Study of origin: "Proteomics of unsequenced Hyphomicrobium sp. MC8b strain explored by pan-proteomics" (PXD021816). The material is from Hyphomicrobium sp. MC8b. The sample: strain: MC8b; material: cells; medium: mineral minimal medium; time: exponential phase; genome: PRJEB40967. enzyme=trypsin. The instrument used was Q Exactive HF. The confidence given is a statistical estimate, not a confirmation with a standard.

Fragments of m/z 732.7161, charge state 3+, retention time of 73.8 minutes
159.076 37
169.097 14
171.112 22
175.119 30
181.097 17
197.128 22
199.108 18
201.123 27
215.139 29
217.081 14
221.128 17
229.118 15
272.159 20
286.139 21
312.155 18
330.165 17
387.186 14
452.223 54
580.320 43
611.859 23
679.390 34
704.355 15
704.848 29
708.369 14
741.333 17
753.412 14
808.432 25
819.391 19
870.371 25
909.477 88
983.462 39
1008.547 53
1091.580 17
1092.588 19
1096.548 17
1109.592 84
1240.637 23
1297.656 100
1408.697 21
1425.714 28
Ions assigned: 175.119 = y(1), 452.223 = y(4), 580.320 = y(5), 679.390 = y(6), 808.432 = y(7), 909.477 = y(8), 1008.547 = y(9), 1109.592 = y(10), 1240.637 = y(11), 1297.656 = y(12), 1425.714 = y(13), 159.076 = b(2), 272.159 = b(3), 1091.580 = y(10)-18, 1408.697 = y(13)-17, 704.355 = y(13)-18(2+), 704.848 = y(13)-17(2+), 753.412 = b(8)-18, 171.112 = int LG, 197.128 = int LT-18, 201.123 = int TV, 215.139 = int LT, 217.081 = int TD, 229.118 = int DL, 286.139 = int DLG, 312.155 = int LTD-18, 330.165 = int LTD, 387.186 = int TDLG, 1092.588 = y(10)-18 13C
Interpretation: SALTDLGLQGMTVTEVKGYGR
Reliability: 99%
Alternatives: none in contention
Molecular formula: C94H158N26O32S; Mass error: +0.4 ppm; Explained intensity: 81%; Cleavages seen: 13 of 20; Precursor neutral mass: 2195.126 Da